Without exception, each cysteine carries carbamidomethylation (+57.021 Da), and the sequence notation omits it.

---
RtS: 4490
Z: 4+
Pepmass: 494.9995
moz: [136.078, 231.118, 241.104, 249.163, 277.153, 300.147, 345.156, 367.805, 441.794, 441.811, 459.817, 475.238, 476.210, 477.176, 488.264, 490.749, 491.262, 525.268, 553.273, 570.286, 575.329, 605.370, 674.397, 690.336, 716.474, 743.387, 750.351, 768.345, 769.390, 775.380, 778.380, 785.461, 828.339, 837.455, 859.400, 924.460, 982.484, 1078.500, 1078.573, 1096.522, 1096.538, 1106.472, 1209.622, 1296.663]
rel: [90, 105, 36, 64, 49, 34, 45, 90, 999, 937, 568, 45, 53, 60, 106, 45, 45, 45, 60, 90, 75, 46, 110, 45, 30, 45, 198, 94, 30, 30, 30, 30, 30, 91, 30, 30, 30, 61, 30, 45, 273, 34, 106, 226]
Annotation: y4+ at 575.329, y5+ +V at 674.397, y6+ +Y at 837.455, y8++ +GS at 491.262, y9+ +D at 1096.538, y10+ +I at 1209.622, y11+ +S at 1296.663, b2+ +YL at 277.153, b4+ +EF at 553.273, b6+ +QS at 768.345, b6-H2O+ at 750.351, a2+ at 249.163, a4+ at 525.268, parent-NH3++++ at 490.749, immonium Y at 136.078
Assignment: YLEFQSIDGSYVYHKK (confidence 0.99)
Calculated monoisotopic mass: 1975.9680 Da
Cleavages seen: 9 of 15
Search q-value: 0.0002
Species: Fasciola hepatica
Neutral mass: 1975.969 Da

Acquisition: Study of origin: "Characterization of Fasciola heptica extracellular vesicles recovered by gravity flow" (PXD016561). Sample from Fasciola hepatica. The sample: material: extracellular vesicles from excretory-secretory products; time: adult stage, 5 h culture; extract: gravity flow dialysis isolation. The digest was prepared with trypsin.